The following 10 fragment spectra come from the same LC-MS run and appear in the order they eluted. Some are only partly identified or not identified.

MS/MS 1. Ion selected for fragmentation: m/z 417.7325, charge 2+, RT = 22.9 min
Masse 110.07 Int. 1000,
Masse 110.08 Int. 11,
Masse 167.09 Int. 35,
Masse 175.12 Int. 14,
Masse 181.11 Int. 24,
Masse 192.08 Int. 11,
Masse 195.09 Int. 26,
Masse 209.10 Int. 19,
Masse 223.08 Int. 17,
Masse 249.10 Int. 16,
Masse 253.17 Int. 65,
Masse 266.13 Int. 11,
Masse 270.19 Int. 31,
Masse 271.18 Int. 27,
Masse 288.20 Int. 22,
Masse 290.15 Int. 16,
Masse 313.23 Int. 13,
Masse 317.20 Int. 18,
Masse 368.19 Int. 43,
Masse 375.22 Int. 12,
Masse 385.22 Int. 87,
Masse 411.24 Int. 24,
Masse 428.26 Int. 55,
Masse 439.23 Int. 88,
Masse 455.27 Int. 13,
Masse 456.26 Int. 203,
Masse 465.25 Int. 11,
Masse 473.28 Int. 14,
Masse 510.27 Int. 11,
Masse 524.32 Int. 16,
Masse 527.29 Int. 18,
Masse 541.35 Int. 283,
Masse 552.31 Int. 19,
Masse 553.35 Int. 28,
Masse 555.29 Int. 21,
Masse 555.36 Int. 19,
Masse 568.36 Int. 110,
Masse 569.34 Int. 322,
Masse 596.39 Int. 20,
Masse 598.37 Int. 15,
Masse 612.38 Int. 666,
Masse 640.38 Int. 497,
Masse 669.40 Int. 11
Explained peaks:
m/z 110.07: imm(H)
m/z 175.12: y1
m/z 249.10: b2-17
m/z 266.13: b2
m/z 439.23: y4-17
m/z 456.26: y4
m/z 552.31: y5-17
m/z 569.34: y5
Possible identities:
  HQLSPPR | moderate

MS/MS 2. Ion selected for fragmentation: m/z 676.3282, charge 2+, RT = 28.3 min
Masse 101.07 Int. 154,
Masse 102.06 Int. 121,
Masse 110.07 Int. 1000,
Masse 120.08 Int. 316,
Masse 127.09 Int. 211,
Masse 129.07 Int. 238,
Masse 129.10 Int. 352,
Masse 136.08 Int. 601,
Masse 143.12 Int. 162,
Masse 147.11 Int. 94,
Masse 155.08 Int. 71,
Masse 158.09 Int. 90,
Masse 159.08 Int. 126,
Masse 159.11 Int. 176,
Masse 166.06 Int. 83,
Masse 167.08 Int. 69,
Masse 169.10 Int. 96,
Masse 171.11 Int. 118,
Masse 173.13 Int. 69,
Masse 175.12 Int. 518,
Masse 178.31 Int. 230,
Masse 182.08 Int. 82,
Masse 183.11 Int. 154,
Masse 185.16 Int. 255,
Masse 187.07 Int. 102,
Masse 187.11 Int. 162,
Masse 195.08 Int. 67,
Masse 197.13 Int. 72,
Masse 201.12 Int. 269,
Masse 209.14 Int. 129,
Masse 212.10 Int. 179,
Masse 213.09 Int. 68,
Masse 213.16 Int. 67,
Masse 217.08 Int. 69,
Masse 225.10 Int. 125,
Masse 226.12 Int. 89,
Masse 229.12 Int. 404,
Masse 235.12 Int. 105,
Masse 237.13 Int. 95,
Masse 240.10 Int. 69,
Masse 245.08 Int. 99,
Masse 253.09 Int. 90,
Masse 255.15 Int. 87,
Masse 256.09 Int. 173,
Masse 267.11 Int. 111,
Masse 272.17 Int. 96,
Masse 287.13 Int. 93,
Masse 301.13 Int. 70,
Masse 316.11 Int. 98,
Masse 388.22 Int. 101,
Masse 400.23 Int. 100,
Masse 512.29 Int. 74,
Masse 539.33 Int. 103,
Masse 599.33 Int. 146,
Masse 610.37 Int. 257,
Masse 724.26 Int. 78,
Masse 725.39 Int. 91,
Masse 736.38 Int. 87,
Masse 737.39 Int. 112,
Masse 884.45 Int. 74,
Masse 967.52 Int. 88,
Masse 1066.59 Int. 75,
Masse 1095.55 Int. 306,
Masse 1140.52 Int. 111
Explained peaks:
m/z 101.07: imm(Q)
m/z 102.06: a1
m/z 110.07: imm(H)
m/z 120.08: imm(F)
m/z 158.09: y1-17
m/z 175.12: y1
m/z 240.10: b2-18
m/z 512.29: y4
m/z 599.33: y5
m/z 736.38: y6
Possible identities:
  EQPNFHSHTVR | moderate

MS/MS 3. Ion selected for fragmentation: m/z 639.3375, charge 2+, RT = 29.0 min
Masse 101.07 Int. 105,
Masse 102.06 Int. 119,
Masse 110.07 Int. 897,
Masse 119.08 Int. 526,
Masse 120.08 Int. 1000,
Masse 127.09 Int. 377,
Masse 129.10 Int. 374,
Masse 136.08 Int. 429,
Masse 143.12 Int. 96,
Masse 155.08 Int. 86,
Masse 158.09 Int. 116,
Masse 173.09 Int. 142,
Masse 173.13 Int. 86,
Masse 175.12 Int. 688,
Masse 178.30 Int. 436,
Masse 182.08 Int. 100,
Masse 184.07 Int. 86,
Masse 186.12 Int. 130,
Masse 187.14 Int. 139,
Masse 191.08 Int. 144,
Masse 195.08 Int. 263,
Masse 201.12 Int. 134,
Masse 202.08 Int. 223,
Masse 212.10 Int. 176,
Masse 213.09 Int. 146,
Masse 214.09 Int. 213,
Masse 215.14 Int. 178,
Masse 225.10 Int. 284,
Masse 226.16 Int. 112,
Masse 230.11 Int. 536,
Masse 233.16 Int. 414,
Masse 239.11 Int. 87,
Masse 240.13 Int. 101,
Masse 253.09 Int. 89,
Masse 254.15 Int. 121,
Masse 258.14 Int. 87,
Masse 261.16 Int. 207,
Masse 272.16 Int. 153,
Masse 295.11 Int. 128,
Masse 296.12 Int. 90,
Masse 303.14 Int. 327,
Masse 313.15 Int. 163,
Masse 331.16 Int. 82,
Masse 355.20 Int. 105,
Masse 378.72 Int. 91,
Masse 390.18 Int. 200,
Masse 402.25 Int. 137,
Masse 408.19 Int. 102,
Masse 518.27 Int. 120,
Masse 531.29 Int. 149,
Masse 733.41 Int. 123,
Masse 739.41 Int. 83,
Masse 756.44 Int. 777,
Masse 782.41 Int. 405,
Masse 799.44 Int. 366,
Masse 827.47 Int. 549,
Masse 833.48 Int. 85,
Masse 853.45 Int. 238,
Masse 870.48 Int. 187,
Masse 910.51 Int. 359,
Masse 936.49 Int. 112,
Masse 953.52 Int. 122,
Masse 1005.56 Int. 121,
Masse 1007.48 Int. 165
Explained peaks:
m/z 102.06: imm(E)
m/z 120.08: imm(F)
m/z 158.09: y1-17
m/z 175.12: y1
m/z 233.16: a2
m/z 261.16: b2
m/z 408.19: b3
m/z 531.29: y4
m/z 782.41: y6-17
m/z 799.44: y6
m/z 853.45: y7-17
m/z 870.48: y7
m/z 910.51: b8-64
m/z 953.52: y8-64
Possible identities:
  IFM[Oxidation]APK[Carbamyl]LNER | high
Backbone bonds with an ion: 5 of 9; From protein: Tyrosinase copper-binding domain-containing protein (O3P69_020255, A0AAW0TNJ4)

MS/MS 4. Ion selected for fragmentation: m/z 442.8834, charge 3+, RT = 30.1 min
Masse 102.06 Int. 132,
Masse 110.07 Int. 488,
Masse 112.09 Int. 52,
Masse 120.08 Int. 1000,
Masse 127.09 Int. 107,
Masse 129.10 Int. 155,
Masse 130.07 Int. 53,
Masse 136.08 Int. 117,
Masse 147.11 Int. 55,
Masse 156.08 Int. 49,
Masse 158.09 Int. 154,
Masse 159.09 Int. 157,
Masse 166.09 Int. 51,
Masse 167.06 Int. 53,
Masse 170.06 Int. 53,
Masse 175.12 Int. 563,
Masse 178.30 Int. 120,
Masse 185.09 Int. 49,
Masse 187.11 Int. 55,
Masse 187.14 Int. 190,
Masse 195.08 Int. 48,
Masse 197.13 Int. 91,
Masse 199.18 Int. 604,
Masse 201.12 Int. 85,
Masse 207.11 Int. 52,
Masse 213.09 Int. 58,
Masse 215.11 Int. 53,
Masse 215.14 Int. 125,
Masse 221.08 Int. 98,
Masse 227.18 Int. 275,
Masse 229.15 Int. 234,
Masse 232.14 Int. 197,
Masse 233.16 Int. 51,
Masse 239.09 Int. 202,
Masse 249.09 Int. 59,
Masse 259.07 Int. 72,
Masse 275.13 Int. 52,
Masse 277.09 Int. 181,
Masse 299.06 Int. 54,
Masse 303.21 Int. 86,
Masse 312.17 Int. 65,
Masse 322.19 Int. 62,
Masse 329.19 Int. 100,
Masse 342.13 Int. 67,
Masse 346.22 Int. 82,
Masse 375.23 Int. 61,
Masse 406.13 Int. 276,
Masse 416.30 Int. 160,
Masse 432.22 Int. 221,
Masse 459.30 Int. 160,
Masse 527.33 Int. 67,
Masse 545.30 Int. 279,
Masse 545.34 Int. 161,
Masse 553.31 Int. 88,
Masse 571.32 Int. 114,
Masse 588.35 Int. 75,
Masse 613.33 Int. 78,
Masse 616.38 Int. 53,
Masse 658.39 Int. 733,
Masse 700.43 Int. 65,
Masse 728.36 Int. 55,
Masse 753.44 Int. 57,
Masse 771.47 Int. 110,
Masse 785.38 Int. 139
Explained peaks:
m/z 102.06: imm(E)
m/z 112.09: imm(R-17)
m/z 120.08: imm(F)
m/z 158.09: y1-17
m/z 175.12: y1
m/z 213.09: b2-64
m/z 249.09: a2
m/z 259.07: b2-18
m/z 277.09: b2
m/z 329.19: y2-17
m/z 342.13: b3-64
m/z 346.22: y2
m/z 406.13: b3
m/z 459.30: y3
m/z 571.32: y4-17
m/z 588.35: y4
Possible identities:
  M[Oxidation]EEVSFEIK[Carbamyl]R | high
Backbone bonds with an ion: 6 of 9

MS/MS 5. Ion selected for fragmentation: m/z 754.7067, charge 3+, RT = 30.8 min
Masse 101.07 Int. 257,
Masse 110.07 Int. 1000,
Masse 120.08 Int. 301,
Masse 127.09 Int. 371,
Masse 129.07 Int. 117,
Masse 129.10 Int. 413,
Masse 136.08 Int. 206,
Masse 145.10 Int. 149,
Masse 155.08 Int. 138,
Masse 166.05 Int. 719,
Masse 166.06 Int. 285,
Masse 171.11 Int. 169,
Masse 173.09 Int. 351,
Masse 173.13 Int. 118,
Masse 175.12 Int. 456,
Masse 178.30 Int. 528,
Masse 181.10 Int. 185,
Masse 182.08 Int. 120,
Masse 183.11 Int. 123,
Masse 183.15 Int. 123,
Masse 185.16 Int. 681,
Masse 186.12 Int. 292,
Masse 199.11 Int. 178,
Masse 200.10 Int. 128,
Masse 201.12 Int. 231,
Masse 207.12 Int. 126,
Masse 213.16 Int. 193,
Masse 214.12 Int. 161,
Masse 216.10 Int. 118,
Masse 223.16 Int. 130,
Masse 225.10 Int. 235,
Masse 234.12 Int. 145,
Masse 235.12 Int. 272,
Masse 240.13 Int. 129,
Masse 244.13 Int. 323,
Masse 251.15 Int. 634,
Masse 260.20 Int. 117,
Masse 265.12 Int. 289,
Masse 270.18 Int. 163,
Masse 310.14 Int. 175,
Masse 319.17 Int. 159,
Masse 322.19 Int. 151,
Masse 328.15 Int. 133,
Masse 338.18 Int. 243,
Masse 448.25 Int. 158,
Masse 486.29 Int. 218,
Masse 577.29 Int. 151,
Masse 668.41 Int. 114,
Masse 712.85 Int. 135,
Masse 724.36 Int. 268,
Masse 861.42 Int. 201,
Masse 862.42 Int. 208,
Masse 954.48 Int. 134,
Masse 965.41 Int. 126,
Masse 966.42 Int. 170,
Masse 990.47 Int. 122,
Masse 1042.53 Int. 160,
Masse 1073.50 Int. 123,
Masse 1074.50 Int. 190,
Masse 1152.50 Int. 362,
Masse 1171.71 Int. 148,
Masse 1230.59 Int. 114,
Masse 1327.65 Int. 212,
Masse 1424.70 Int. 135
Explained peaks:
m/z 110.07: imm(H)
m/z 120.08: imm(F)
m/z 166.05: y1
m/z 201.12: y2-64
m/z 265.12: y2
m/z 322.19: b3
m/z 1042.53: b10
Possible identities:
  LAHKDFTATGVITNSNPTEVM[Oxidation] | low

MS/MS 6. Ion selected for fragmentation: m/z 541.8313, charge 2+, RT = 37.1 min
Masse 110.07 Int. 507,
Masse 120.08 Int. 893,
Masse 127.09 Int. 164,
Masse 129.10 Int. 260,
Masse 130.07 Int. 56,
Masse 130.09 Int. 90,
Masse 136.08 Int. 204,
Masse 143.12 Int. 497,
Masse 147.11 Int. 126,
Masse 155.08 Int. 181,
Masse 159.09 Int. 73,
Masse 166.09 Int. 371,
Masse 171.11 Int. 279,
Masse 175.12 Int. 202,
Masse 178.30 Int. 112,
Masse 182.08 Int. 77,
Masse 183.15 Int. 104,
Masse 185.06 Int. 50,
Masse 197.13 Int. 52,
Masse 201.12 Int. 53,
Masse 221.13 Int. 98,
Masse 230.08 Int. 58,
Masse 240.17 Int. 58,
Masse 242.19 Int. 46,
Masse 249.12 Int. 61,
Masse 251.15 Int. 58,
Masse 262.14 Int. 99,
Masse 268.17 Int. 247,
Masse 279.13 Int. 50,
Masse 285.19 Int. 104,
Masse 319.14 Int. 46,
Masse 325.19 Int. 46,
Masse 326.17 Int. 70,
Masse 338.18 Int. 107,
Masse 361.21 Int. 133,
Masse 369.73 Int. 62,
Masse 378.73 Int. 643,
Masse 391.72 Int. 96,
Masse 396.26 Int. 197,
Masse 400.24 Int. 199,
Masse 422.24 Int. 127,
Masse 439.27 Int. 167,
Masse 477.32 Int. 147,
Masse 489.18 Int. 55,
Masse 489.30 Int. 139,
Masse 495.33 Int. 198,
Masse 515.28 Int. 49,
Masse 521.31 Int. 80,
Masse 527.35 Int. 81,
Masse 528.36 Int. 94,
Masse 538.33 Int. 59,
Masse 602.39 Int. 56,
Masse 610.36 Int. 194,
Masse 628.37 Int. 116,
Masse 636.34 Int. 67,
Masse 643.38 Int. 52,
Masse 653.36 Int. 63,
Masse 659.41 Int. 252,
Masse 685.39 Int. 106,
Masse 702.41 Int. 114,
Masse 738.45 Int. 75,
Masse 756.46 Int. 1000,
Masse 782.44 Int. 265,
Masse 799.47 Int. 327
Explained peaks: no ion series assigned
Possible identities: no confident match

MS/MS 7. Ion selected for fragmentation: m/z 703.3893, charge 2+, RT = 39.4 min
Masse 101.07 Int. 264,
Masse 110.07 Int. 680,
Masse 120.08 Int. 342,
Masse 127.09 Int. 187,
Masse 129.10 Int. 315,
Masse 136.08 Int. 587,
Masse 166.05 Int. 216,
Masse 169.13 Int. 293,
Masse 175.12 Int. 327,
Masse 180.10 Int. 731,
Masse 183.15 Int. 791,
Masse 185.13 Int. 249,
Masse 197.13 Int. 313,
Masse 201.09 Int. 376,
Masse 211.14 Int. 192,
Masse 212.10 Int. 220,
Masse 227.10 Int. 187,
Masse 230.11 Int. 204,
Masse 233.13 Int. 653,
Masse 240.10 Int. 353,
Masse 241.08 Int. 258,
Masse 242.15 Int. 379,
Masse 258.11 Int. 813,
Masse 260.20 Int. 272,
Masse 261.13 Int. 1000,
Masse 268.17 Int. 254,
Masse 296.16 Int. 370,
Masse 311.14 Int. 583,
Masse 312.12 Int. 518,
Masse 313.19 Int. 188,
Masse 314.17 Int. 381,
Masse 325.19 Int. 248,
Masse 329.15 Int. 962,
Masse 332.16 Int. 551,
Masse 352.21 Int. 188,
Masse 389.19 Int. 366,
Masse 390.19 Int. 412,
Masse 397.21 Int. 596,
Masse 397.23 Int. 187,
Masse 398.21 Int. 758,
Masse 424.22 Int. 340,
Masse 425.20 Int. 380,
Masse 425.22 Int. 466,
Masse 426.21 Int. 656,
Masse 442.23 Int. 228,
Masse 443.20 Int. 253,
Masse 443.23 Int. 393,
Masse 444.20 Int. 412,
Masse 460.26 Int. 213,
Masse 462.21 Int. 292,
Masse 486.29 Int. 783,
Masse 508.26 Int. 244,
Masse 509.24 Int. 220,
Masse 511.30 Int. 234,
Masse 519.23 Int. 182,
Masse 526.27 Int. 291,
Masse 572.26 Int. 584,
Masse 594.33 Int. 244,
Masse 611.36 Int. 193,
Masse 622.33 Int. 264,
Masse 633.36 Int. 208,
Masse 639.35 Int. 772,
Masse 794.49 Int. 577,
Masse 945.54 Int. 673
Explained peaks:
m/z 120.08: imm(F)
m/z 129.10: y1-18
m/z 136.08: imm(Y)
m/z 260.20: y2
m/z 443.23: b4-18
m/z 486.29: y4
m/z 633.36: y5
m/z 945.54: y8
Possible identities:
  YSPIPSKFPELK | moderate

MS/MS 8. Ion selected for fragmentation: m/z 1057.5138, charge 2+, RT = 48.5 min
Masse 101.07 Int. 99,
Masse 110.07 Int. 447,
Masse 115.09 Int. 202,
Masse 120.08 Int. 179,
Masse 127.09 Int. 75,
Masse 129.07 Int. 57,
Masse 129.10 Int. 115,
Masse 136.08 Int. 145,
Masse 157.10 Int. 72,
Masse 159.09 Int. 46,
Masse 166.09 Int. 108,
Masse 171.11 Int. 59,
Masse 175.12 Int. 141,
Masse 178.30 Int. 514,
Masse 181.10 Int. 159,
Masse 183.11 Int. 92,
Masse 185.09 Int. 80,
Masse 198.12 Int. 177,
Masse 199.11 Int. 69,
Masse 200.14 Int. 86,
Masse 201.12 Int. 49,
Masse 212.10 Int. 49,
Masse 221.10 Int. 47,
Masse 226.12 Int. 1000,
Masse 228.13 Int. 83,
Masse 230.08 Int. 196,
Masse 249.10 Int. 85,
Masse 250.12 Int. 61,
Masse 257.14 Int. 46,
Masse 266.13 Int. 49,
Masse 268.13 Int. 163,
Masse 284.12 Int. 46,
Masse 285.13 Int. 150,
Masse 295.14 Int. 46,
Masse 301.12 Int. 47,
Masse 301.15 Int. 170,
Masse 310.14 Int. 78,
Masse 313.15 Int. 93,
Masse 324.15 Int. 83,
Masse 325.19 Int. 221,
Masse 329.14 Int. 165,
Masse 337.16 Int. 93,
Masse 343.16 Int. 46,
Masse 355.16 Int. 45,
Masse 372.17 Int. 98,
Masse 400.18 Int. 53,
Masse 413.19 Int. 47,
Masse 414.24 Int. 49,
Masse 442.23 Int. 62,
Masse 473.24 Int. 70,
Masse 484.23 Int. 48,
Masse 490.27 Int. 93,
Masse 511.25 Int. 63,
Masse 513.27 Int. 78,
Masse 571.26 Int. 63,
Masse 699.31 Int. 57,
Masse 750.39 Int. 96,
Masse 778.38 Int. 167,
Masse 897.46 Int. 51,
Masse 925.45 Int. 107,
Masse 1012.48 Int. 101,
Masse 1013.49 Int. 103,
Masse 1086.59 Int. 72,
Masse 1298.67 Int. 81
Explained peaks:
m/z 101.07: imm(Q)
m/z 110.07: imm(H)
m/z 120.08: imm(F)
m/z 166.09: y1
m/z 230.08: b3
m/z 295.14: int(SPQ-18)
m/z 301.15: a4
m/z 313.15: int(SPQ)
m/z 325.19: int(PQV)
m/z 329.14: b4
m/z 337.16: int(AQH)
m/z 372.17: int(HFS)
m/z 413.19: int(QHF)
m/z 414.24: a5
m/z 442.23: b5
m/z 473.24: y4-17
m/z 484.23: int(AQHF)
m/z 490.27: y4
m/z 511.25: int(PTSPQ)
m/z 513.27: b6
m/z 750.39: a8
m/z 778.38: b8
m/z 897.46: a9
m/z 925.45: b9
m/z 1012.48: b10
m/z 1013.49: b10 M+1
Possible identities:
  GGDVIAQHFSPTEPTSPQVF | high
Backbone bonds with an ion: 9 of 19; From protein: Laminin subunit alpha (O3P69_010835, A0AAW0TGI6)

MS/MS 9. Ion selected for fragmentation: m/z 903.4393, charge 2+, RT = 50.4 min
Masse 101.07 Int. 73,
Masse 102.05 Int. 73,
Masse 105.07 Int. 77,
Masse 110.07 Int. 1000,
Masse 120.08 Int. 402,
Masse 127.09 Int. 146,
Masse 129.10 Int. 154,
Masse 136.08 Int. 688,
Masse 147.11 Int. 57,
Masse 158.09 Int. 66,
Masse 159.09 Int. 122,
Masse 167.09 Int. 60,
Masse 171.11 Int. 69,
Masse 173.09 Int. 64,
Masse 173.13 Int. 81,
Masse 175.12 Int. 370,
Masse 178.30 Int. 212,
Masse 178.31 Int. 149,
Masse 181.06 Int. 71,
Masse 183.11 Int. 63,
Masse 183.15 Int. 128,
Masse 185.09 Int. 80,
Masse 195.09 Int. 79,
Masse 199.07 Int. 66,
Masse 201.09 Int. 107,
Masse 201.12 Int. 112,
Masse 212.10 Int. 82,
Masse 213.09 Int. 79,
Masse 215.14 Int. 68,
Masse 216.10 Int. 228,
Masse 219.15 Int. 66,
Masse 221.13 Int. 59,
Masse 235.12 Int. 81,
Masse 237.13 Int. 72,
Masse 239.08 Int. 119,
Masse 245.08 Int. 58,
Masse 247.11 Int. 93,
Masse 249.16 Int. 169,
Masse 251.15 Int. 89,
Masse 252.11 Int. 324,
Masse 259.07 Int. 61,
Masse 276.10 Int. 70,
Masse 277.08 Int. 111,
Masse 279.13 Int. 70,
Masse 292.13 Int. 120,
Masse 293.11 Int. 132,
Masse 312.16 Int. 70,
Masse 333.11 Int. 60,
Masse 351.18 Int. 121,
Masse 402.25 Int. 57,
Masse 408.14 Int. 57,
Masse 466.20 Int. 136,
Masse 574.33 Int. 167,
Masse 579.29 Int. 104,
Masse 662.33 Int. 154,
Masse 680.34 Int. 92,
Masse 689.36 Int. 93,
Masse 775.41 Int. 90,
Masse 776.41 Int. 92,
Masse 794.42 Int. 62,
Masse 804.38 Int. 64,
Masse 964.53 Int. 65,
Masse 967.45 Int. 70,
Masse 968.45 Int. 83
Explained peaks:
m/z 101.07: imm(Q)
m/z 102.05: imm(E)
m/z 110.07: imm(H)
m/z 136.08: imm(Y)
m/z 252.11: b3
m/z 276.10: int(GAM[Oxidation])
m/z 292.13: y2-18
m/z 293.11: y2-17
m/z 351.18: b4
m/z 466.20: b5
m/z 579.29: b6
m/z 662.33: b7-18
m/z 680.34: b7
m/z 775.41: b8-18
m/z 804.38: b16-17^2
Possible identities:
  GGHVDLTILGAM[Oxidation]EVSQY | moderate

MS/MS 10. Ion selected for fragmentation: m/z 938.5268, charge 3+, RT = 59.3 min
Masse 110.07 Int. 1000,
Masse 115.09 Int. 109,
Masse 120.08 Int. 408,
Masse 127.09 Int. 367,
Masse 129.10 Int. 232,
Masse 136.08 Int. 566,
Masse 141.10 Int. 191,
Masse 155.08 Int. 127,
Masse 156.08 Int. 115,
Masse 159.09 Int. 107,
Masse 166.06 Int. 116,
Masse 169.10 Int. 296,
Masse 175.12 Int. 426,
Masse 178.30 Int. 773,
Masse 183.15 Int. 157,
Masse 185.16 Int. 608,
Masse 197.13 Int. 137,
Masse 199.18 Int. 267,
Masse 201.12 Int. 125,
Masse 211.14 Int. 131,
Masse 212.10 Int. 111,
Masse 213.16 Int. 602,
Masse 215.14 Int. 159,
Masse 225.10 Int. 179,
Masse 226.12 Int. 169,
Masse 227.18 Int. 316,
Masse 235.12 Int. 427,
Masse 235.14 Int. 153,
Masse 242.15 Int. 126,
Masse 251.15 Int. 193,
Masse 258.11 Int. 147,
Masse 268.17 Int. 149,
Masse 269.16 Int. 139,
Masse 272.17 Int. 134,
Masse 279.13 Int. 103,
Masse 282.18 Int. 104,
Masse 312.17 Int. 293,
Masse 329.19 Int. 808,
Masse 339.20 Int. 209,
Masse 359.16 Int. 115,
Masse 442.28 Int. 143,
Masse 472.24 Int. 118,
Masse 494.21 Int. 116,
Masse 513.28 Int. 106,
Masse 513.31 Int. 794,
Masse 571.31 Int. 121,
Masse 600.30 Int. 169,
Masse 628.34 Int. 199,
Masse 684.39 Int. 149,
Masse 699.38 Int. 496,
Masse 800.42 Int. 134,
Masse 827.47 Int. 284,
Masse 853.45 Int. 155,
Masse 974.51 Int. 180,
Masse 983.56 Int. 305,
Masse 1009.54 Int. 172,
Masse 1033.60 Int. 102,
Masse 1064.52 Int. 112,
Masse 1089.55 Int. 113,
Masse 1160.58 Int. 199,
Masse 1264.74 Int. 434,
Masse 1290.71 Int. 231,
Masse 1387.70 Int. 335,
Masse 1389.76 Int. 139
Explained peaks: no ion series assigned
Possible identities: not identified

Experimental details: The analysed material came from Scylla paramamosain. Digestion: trypsin. Mass spectrometer: Orbitrap Fusion Lumos. Fragmentation method: HCD.